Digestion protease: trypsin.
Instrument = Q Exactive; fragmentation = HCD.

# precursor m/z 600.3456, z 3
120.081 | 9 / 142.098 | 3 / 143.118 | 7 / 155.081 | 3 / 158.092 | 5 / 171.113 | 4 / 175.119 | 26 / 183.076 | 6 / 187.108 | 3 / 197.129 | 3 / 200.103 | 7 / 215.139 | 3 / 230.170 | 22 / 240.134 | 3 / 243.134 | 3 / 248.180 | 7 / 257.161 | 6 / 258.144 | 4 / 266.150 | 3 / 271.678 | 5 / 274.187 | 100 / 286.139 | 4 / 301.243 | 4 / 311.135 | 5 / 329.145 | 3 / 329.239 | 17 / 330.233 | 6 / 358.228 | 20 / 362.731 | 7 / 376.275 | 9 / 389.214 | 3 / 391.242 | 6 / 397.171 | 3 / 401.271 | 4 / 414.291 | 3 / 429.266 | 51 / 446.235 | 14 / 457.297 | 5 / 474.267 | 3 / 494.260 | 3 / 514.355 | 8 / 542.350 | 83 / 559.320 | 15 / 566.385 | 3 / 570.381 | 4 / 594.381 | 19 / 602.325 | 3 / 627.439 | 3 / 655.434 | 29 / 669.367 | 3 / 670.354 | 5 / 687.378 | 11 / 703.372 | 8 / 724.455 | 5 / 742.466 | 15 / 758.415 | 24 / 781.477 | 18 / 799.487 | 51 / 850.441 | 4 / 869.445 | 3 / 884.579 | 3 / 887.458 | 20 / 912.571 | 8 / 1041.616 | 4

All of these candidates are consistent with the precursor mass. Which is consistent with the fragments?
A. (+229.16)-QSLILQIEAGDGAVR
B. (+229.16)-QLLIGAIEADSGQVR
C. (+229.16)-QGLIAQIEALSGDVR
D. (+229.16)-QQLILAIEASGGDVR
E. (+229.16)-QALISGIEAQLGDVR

The peptide is (+229.16)-QALISGIEAQLGDVR (E). Matched b and y ion counts: 5 for A, 3 for B, 5 for C, 5 for D and 16 for E.

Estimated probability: 99%
Fragment assignments: 143.118 [internal GI-CO]; 158.092 [y1-NH3]; 171.113 [internal GI]; 175.119 [y1]; 200.103 [internal AQ]; 215.139 [internal IE-CO]; 230.170 [whole tag]; 240.134 [internal ISG-H2O]; 243.134 [internal IE]; 257.161 [y2-NH3]; 258.144 [internal ISG]; 274.187 [y2]; 286.139 [internal LGD]; 311.135 [internal EAQ-H2O]; 329.145 [internal EAQ]; 330.233 [a1]; 358.228 [b1]; 389.214 [y3]; 401.271 [a2]; 429.266 [b2]; 446.235 [y4]; 514.355 [a3]; 542.350 [b3]; 559.320 [y5]; 627.439 [a4]; 655.434 [b4]; 669.367 [y6-H2O]; 670.354 [y6-NH3]; 687.378 [y6]; 724.455 [b5-H2O]; 742.466 [b5]; 758.415 [y7]; 781.477 [b6-H2O]; 799.487 [b6]; 869.445 [y8-H2O]; 884.579 [a7]; 887.458 [y8]; 912.571 [b7]; 1041.616 [b8]